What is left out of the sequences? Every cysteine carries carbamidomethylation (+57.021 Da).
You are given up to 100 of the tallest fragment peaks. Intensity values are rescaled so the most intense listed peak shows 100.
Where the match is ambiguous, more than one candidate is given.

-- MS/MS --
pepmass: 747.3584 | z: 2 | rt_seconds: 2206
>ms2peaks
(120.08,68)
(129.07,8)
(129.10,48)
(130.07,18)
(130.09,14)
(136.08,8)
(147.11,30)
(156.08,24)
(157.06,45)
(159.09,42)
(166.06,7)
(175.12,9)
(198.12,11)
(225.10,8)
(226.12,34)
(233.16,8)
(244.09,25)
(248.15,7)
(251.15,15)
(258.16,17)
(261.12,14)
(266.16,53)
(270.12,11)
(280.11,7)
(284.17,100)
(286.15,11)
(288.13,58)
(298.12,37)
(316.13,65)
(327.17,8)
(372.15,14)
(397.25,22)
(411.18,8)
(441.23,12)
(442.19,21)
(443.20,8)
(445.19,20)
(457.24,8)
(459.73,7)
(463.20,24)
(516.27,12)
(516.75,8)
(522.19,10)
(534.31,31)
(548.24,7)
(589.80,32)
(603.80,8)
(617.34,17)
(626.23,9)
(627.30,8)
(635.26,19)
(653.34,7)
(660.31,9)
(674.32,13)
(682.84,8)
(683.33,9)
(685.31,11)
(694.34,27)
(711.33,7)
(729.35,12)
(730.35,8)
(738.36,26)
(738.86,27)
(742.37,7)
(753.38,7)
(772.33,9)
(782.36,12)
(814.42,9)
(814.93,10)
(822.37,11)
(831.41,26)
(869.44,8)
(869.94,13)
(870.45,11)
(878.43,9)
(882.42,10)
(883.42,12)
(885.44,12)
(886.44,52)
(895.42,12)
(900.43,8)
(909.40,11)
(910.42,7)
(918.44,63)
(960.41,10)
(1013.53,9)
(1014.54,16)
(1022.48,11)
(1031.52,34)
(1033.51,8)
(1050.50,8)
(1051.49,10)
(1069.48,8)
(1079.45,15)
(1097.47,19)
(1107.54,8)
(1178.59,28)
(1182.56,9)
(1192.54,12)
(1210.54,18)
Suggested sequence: EWFLSHCHIHK
Conf.: 0.99
Competing matches: -
PTMs: only the fixed ones; Elemental formula: C69H96N20O16S; Theoretical neutral mass: 1492.7034 Da; Error: -0.8 ppm; Bonds covered: 10 of 10; Protein: cAMP-activated global transcriptional regulator CRP (crp, P0ACK0); Location: 13-23; Order not fixed by the main ion series: none
Ions assigned: y2 284.17 | Imm-F 120.08 | b2 316.13 | y7 918.44 | a2 288.13 | y2-H2O 266.16 | y1-H2O 129.10 | Imm-W 159.09 | b2-H2O 298.12 | y8 1031.52 | y9²⁺ 589.80 | y4 534.31 | y1 147.11 | y9 1178.59 | y5 694.34 | precursor-H2O²⁺ M+1 738.86 | y6 831.41 | precursor-H2O²⁺ 738.36 | b3 463.20 | y3 397.25 | b3-H2O 445.19 | b8 1097.47 | b9 1210.54 | b8-H2O 1079.45 | HI internal 251.15 | y1-NH3 130.09 | b6-H2O 782.36 | b9-H2O 1192.54 | SHCH internal 522.19 | b7 960.41 | SH internal 225.10 | y10²⁺ 682.84 | y7-H2O 900.43 | CHI internal 411.18 | HCHI internal 548.24 | y7²⁺ 459.73

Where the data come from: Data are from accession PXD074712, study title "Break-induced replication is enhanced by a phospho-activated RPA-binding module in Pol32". The study covers Escherichia coli and Saccharomyces cerevisiae. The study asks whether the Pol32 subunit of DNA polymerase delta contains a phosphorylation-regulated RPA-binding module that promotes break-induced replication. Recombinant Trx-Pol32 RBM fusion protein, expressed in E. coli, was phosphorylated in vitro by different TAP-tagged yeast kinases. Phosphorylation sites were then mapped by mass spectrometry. Sample conditions: material: recombinant Trx-Pol32 RBM (aa 248-264) fusion protein expressed in E. coli; treatment: in vitro kinase reaction with TAP-tagged Cdc7. Enzymatic digestion was performed using trypsin. Note that the data were acquired on Orbitrap Exploris 480 with HCD fragmentation.